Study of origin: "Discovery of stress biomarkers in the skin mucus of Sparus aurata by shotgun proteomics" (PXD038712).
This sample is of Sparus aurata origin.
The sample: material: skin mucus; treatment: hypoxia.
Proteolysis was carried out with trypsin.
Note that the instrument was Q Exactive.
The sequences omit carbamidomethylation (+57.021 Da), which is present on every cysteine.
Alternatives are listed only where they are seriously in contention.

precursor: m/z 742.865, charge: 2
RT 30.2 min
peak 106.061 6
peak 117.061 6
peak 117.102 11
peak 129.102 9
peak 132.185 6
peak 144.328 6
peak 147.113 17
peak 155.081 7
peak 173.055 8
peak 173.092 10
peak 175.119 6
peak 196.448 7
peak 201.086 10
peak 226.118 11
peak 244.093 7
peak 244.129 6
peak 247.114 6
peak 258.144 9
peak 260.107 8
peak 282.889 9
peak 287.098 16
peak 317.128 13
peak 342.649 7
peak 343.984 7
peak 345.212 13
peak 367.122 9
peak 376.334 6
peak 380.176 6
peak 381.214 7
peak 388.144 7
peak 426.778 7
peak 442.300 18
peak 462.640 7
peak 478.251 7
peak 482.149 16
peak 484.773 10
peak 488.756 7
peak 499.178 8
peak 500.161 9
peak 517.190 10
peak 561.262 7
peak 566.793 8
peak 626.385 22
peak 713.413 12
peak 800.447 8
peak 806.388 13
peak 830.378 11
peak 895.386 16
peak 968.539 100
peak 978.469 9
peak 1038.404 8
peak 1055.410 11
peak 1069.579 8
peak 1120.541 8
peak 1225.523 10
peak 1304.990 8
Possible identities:
1. DGNETPASSPSPVVK - 0.99
Modified residues: none
Molecular formula: C62H101N17O25
Theoretical neutral mass: 1483.7155 Da
Explained intensity: 44%
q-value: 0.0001
Source protein: Beta/gamma crystallin 'Greek key' domain-containing protein (A0A671WJC7)
Taxon: Sparus aurata
Measured neutral mass: 1483.715 Da
Stretches of unproven order: D1-G2, P6-A7, P10-S11, P12-V14
Assigned peaks:
968.54,y10
626.39,y6
442.30,y4
147.11,y1
287.10,b3
713.41,y7
484.77,y10^2
517.19,b5
500.16,b5-17
129.10,y1-18
499.18,b5-18
1069.58,y11
800.45,y8
173.06,b2
381.21,internal PSPV
244.09,internal NE